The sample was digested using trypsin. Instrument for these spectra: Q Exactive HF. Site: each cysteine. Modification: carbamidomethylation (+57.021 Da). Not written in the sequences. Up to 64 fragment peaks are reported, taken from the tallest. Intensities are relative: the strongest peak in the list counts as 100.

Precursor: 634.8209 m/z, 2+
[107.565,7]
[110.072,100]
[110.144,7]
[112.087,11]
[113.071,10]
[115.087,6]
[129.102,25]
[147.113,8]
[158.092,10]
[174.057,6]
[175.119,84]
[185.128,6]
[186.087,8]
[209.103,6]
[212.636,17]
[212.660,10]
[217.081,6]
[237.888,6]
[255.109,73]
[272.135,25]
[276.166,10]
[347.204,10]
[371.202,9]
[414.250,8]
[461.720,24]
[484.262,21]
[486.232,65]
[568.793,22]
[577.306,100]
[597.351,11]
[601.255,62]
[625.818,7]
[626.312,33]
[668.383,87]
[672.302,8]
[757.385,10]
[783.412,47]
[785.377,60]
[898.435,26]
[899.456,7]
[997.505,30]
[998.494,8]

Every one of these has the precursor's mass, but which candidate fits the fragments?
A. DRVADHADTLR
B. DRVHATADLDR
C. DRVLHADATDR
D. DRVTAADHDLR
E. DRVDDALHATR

E; DRVDDALHATR. Totals of matched b and y ions: 6 for A, 6 for B, 6 for C, 6 for D and 16 for E.

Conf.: 0.99
Interpreted peaks: imm(H) (110.072); imm(R-NH3) (112.087); y_1-NH3 (158.092); y_1 (175.119); int AL (185.128); int HA (209.103); b_2-NH3 (255.109); b_2 (272.135); y_2 (276.166); y_3 (347.204); b_3 (371.202); b_8^2 (461.720); y_4 (484.262); b_4 (486.232); y_10-NH3^2 (568.793); y_10^2 (577.306); y_5 (597.351); b_5 (601.255); p-H2O^2 (625.818); p-NH3^2 (626.312); y_6 (668.383); a_7 (757.385); y_7 (783.412); b_7 (785.377); y_8 (898.435); y_9 (997.505)